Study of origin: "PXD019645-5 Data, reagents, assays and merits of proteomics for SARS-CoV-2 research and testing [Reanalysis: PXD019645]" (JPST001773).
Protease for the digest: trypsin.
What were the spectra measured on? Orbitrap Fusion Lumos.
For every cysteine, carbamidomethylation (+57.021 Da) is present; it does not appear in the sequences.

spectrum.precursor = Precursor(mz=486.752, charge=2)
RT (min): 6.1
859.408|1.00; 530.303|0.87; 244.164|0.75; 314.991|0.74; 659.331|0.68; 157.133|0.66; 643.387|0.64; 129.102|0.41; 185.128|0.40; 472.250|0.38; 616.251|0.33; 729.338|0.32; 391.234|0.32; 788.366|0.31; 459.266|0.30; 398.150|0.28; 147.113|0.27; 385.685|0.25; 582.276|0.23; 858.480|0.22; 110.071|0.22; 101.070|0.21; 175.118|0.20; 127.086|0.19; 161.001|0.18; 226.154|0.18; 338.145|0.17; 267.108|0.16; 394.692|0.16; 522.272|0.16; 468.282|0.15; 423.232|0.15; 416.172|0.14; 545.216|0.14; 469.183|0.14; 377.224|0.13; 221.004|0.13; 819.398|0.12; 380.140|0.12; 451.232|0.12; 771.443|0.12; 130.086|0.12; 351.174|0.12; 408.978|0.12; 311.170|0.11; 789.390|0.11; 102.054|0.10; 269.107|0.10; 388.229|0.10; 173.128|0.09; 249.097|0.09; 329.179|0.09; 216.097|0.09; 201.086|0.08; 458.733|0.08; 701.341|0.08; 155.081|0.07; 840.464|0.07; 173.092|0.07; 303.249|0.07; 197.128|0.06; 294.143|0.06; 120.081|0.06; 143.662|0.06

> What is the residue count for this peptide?
8 amino acid residues.

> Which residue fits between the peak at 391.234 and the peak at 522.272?
The spacing of 131.038 matches methionine (M), whose residue mass is 131.040.

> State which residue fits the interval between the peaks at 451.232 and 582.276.
Subtraction gives 131.044, which matches the residue mass of methionine (M) (131.040).

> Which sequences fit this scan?
* LAEHMFPK (confidence 99%)

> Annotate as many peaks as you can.
147.113 y1, 244.164 y2, 391.234 y3, 522.272 y4, 659.331 y5, 788.366 y6, 394.692 y6++, 859.408 y7, 185.128 b2, 451.232 b4, 582.276 b5, 729.338 b6, 129.102 y1-H2O, 130.086 y1-NH3, 226.154 y2-H2O, 385.685 y6-H2O++, 157.133 a2, 423.232 a4, 701.341 a6, 173.092 int AE-CO, 201.086 int AE, 249.097 int EH-H2O, 267.108 int EH, 269.107 int HM, 338.145 int AEH, 380.140 int EHM-H2O, 398.150 int EHM, 416.172 int HMF, 469.183 int AEHM, 545.216 int EHMF, 102.054 immonium E, 110.071 immonium H, 120.081 immonium F

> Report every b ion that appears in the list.
b2, b4, b5 and b6.

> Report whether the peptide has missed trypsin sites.
No missed sites.